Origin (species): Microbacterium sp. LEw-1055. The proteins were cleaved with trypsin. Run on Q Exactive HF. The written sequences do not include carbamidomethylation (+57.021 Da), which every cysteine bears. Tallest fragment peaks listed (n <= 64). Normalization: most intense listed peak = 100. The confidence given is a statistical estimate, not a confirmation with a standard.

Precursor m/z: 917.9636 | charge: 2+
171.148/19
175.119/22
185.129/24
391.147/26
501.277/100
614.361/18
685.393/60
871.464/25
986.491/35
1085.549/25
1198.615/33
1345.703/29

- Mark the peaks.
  {"y1 +R": 175.119, "y4 +PQT": 501.277, "y5 +L": 614.361, "y6 +A": 685.393, "y8 +AD": 871.464, "y9 +D": 986.491, "y10 +V": 1085.549, "y12 +FL": 1345.703, "b4": 391.147, "int. AL": 185.129}

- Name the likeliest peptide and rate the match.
  1. STSDVFLVDADALPQTR 99%

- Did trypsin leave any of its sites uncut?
  None.

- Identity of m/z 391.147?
  That peak, m/z 391.147, is b4: the first 4 residues (STSD), charge 1+.